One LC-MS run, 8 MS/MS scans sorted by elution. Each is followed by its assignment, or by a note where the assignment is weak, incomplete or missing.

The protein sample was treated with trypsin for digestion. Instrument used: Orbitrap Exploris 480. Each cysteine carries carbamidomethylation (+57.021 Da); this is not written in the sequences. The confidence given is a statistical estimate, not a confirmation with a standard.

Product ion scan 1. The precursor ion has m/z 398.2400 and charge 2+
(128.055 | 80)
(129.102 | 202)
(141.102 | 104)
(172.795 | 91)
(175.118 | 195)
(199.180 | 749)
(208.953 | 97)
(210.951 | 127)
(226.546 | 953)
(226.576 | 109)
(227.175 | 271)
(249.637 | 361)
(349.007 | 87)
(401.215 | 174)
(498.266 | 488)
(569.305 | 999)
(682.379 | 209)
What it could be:
* IIAPPER | 0.90
Formula: C36H62N10O10; Error: +0.5 ppm; Bond coverage: 5 of 6; Residues whose order the peaks leave open: P5-E6
Peaks accounted for:
(128.055 | 80) (?)
(129.102 | 202) (?)
(141.102 | 104) (?)
(172.795 | 91) (?)
(175.118 | 195) (y1)
(199.180 | 749) (a2)
(208.953 | 97) (?)
(210.951 | 127) (?)
(226.546 | 953) (?)
(226.576 | 109) (?)
(227.175 | 271) (b2)
(249.637 | 361) (y4++)
(349.007 | 87) (?)
(401.215 | 174) (y3)
(498.266 | 488) (y4)
(569.305 | 999) (y5)
(682.379 | 209) (y6)

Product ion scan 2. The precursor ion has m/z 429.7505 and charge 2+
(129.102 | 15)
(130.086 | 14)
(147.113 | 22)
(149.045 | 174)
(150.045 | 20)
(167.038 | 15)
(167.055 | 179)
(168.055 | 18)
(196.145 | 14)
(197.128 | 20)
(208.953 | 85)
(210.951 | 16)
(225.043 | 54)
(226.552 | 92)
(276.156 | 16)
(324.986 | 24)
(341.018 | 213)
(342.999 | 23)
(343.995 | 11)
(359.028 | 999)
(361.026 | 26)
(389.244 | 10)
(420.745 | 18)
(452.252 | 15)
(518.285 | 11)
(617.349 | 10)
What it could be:
* QLVEIEK | 0.90
Formula: C38H67N9O13; Error: +0.7 ppm; Bond coverage: 5 of 6; Residues whose order the peaks leave open: Q1-L2
Peaks accounted for:
(129.102 | 15) (y1-H2O)
(130.086 | 14) (y1-NH3)
(147.113 | 22) (y1)
(149.045 | 174) (?)
(150.045 | 20) (?)
(167.038 | 15) (?)
(167.055 | 179) (?)
(168.055 | 18) (?)
(196.145 | 14) (?)
(197.128 | 20) (?)
(208.953 | 85) (?)
(210.951 | 16) (?)
(225.043 | 54) (?)
(226.552 | 92) (?)
(276.156 | 16) (y2)
(324.986 | 24) (?)
(341.018 | 213) (?)
(342.999 | 23) (?)
(343.995 | 11) (?)
(359.028 | 999) (?)
(361.026 | 26) (?)
(389.244 | 10) (y3)
(420.745 | 18) (prec-H2O++)
(452.252 | 15) (b4-H2O)
(518.285 | 11) (y4)
(617.349 | 10) (y5)

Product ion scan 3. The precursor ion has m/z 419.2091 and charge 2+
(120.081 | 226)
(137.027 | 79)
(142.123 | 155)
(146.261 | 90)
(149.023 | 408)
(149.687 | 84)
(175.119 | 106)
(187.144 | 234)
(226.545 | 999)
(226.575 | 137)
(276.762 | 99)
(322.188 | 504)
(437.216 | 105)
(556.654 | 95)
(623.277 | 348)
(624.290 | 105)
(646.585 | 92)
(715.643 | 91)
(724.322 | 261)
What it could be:
* LTADDFR | 0.90
Formula: C36H56N10O13; Error: +1.0 ppm; Bond coverage: 5 of 6; Residues whose order the peaks leave open: A3-D4
Peaks accounted for:
(120.081 | 226) (Imm-F)
(137.027 | 79) (?)
(142.123 | 155) (?)
(146.261 | 90) (?)
(149.023 | 408) (?)
(149.687 | 84) (?)
(175.119 | 106) (y1)
(187.144 | 234) (a2)
(226.545 | 999) (?)
(226.575 | 137) (?)
(276.762 | 99) (?)
(322.188 | 504) (y2)
(437.216 | 105) (y3)
(556.654 | 95) (?)
(623.277 | 348) (y5)
(624.290 | 105) (?)
(646.585 | 92) (?)
(715.643 | 91) (?)
(724.322 | 261) (y6)

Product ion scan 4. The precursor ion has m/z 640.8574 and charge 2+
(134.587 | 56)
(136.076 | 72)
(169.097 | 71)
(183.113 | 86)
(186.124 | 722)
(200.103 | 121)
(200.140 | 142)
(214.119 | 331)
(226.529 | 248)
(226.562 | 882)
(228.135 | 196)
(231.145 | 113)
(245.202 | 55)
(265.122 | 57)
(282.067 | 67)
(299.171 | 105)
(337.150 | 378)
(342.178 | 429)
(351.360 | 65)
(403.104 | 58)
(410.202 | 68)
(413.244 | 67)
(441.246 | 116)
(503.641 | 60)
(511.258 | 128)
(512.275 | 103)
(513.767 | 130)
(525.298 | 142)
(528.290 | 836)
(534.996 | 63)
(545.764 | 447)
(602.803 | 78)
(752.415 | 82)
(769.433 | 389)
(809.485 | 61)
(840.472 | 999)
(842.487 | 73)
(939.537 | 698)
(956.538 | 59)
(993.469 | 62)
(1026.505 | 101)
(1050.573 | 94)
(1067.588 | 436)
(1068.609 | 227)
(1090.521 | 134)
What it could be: unknown

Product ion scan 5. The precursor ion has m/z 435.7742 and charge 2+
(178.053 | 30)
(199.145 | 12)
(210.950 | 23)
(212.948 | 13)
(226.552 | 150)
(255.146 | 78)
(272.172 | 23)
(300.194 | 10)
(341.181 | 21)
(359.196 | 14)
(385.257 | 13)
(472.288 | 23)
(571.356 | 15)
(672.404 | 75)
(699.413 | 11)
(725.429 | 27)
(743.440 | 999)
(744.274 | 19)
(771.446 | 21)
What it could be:
* TVVPKAQK | 0.30
* another sequence or form | 0.70
Peaks accounted for:
(178.053 | 30) (?)
(199.145 | 12) (?)
(210.950 | 23) (?)
(212.948 | 13) (?)
(226.552 | 150) (?)
(255.146 | 78) (?)
(272.172 | 23) (?)
(300.194 | 10) (b3)
(341.181 | 21) (?)
(359.196 | 14) (?)
(385.257 | 13) (y7++)
(472.288 | 23) (?)
(571.356 | 15) (y5)
(672.404 | 75) (?)
(699.413 | 11) (?)
(725.429 | 27) (?)
(743.440 | 999) (?)
(744.274 | 19) (?)
(771.446 | 21) (?)

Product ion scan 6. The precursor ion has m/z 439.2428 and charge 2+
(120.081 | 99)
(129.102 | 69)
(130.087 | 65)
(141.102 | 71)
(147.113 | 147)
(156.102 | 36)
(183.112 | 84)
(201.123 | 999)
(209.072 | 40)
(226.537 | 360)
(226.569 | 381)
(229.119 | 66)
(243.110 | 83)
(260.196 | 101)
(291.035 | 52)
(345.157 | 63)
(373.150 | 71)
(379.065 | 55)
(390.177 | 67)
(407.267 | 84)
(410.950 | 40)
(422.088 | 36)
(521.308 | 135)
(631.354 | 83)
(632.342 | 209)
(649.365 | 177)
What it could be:
* DLQNFLK | 0.90
Formula: C40H64N10O12; Error: +0.6 ppm; Bond coverage: 5 of 6; Residues whose order the peaks leave open: D1-L2
Peaks accounted for:
(120.081 | 99) (Imm-F)
(129.102 | 69) (y1-H2O)
(130.087 | 65) (y1-NH3)
(141.102 | 71) (?)
(147.113 | 147) (y1)
(156.102 | 36) (?)
(183.112 | 84) (?)
(201.123 | 999) (a2)
(209.072 | 40) (?)
(226.537 | 360) (?)
(226.569 | 381) (?)
(229.119 | 66) (b2)
(243.110 | 83) (int QN)
(260.196 | 101) (y2)
(291.035 | 52) (?)
(345.157 | 63) (?)
(373.150 | 71) (?)
(379.065 | 55) (?)
(390.177 | 67) (int QNF)
(407.267 | 84) (y3)
(410.950 | 40) (?)
(422.088 | 36) (?)
(521.308 | 135) (y4)
(631.354 | 83) (?)
(632.342 | 209) (y5-NH3)
(649.365 | 177) (y5)

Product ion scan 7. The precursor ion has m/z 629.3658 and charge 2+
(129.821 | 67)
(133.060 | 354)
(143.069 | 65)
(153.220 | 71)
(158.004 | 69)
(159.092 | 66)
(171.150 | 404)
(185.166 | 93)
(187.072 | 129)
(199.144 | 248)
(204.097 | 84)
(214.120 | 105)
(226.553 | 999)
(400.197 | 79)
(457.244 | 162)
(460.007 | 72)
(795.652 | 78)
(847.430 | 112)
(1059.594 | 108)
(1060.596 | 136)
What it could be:
* VVVLVESM(+15.99)IPR | 0.60
* another sequence or form | 0.40
Peaks accounted for:
(129.821 | 67) (?)
(133.060 | 354) (?)
(143.069 | 65) (?)
(153.220 | 71) (?)
(158.004 | 69) (?)
(159.092 | 66) (?)
(171.150 | 404) (a2)
(185.166 | 93) (?)
(187.072 | 129) (?)
(199.144 | 248) (b2)
(204.097 | 84) (?)
(214.120 | 105) (?)
(226.553 | 999) (?)
(400.197 | 79) (?)
(457.244 | 162) (?)
(460.007 | 72) (?)
(795.652 | 78) (?)
(847.430 | 112) (y7)
(1059.594 | 108) (y9)
(1060.596 | 136) (y9 isotope)

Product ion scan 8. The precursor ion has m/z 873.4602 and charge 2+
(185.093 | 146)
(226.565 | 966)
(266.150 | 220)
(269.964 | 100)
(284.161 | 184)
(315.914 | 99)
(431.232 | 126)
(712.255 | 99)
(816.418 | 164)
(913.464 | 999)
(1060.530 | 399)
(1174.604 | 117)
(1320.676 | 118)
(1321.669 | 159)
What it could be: not identified